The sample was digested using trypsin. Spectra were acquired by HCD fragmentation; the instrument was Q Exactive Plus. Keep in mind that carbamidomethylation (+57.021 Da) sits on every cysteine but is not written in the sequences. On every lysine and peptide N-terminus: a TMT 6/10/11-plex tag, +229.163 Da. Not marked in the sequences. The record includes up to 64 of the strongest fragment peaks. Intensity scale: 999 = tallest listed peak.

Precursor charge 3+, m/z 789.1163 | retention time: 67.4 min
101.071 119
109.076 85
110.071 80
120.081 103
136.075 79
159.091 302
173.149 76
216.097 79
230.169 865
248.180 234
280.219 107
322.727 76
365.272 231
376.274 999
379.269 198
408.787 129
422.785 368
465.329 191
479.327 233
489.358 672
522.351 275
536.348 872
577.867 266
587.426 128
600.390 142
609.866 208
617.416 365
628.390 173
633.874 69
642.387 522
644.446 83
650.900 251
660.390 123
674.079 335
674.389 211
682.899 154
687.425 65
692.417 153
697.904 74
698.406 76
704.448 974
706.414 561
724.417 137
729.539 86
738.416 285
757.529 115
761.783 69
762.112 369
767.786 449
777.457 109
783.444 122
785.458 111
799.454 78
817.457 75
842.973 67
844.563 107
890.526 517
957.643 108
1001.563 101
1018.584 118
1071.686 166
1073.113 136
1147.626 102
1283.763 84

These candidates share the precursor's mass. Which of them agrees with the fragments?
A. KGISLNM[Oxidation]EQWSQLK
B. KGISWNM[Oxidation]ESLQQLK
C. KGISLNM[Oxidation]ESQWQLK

Result: A, KGISLNM[Oxidation]EQWSQLK.

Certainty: very high, 99%
Annotation:
376.274,y1
489.358,y2
617.416,y3
704.448,y4
890.526,y5
1018.584,y6
1147.626,y7
587.426,b1
644.446,b2
322.727,b2++
757.529,b3
379.269,b3++
844.563,b4
422.785,b4++
957.643,b5
479.327,b5++
1071.686,b6
536.348,b6++
609.866,b7++
674.389,b8++
738.416,b9++
600.390,y3-NH3
687.425,y4-NH3
1001.563,y6-NH3
1283.763,b8-CH4SO
729.539,a3
767.786,precursor-CH4SO+++
783.444,precursor-NH3+++
216.097,int(SQ)
101.071,imm(Q)
159.091,imm(W)
230.169,whole tag